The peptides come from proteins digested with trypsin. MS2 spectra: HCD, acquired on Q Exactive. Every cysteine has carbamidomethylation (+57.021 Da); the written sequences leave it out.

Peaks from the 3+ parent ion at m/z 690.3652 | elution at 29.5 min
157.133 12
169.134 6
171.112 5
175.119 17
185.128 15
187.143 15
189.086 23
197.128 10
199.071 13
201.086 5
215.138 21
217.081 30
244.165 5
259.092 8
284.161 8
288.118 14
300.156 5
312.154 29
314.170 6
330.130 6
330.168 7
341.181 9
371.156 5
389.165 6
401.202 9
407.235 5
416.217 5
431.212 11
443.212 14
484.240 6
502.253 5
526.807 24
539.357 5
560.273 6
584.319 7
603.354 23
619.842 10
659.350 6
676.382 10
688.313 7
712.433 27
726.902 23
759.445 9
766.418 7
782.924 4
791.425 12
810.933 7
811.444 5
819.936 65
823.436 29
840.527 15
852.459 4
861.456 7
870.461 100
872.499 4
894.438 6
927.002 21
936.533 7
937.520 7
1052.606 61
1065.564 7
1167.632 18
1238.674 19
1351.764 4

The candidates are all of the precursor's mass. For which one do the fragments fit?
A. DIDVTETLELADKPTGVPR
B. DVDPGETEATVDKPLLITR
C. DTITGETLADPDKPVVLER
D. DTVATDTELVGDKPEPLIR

Choice C, DTITGETLADPDKPVVLER. Count of matched b and y ions: 2 for A, 2 for B, 19 for C and 4 for D.

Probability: 99%
What each peak is: 169.134 int(PV-CO); 175.119 y1; 187.143 int(TI-CO); 189.086 a2; 197.128 int(PV); 199.071 b2-H2O; 215.138 int(TI); 217.081 b2; 288.118 int(TGE); 300.156 int(LAD); 312.154 b3-H2O; 330.168 b3; 341.181 int(PDK); 389.165 int(TGET); 401.202 int(ITGE); 431.212 b4; 526.807 y9 2+; 584.319 y10 2+; 619.842 y11 2+; 676.382 y12 2+; 712.433 y6; 726.902 y13 2+; 791.425 y14 2+; 810.933 y15-H2O 2+; 819.936 y15 2+; 840.527 y7; 861.456 y16-H2O 2+; 870.461 y16 2+; 927.002 y17 2+; 1052.606 y9; 1167.632 y10; 1238.674 y11; 1351.764 y12
Likely co-fragmented peptide: LAEEIGYPVM(ox)IK (2+), giving 185.128 b2; 314.170 b3; 443.212 b4; 603.354 y5; 766.418 y6; 823.436 y7; 1065.564 y9